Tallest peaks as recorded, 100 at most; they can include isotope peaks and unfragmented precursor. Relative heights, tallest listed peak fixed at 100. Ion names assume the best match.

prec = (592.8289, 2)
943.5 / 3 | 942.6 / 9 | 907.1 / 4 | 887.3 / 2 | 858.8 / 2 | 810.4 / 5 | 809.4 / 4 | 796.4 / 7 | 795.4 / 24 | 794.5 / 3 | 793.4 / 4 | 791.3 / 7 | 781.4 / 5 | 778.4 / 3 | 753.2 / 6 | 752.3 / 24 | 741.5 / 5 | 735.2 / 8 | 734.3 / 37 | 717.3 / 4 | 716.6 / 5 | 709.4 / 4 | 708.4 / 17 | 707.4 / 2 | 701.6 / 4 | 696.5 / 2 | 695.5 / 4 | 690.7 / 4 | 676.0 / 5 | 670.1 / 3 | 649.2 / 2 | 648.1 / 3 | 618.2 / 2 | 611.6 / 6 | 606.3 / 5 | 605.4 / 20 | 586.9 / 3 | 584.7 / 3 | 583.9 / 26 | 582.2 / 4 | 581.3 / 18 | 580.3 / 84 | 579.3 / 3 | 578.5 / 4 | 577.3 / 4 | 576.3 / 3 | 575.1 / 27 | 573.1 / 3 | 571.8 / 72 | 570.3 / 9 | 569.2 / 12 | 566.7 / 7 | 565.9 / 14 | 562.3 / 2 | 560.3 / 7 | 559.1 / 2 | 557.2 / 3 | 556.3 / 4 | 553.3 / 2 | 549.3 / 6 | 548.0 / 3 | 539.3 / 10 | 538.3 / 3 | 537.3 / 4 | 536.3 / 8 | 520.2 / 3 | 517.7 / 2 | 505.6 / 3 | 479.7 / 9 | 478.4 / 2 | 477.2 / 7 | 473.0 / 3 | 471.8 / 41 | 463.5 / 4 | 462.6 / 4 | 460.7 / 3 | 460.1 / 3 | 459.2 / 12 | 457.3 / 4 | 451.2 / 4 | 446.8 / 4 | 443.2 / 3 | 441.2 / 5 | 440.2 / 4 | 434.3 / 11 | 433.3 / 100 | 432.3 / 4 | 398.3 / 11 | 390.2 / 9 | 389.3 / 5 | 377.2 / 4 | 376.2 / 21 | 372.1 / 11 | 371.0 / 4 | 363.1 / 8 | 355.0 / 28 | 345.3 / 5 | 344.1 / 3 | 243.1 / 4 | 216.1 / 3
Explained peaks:
243.1,b2
355.0,y4 2+
372.1,b3-H2O
376.2,y1
377.2,y1 13C
390.2,b3
398.3,y5 2+
433.3,y2
434.3,y2 13C
459.2,b4-H2O
460.1,b4-H2O 13C
471.8,y6 2+
477.2,b4
580.3,y3
581.3,y3 13C
583.9,prec-H2O 2+
605.4,b5
606.3,b5 13C
708.4,y4
709.4,y4 13C
734.3,b6-H2O
752.3,b6
753.2,b6 13C
778.4,y5-NH3
795.4,y5
796.4,y5 13C
809.4,b7
942.6,y6
943.5,y6 13C
Best candidate: ELFSQFGK(+229.16)
Match confidence: 99%
Molecular formula: C53[13C]4H86N11[15N]O15
Mass error: -0.6 ppm
Bond coverage: 6 of 7
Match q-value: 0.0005
Protein match: Polyadenylate-binding protein 4 (PABPC4, Q13310)
Protein's organism: Homo sapiens
Residues whose order the peaks leave open: E1-L2

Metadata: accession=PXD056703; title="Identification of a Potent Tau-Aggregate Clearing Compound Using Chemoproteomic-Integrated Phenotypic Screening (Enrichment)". The sample derives from Homo sapiens. Sample conditions: strain: SH-SY5Y; material: cell lysate; extract: streptavidin enrichment of probe-labelled proteins. Digest: trypsin. Mass spectrometer Orbitrap Fusion Lumos, fragmentation CID. The fragment scans are low resolution (about ±0.5 m/z).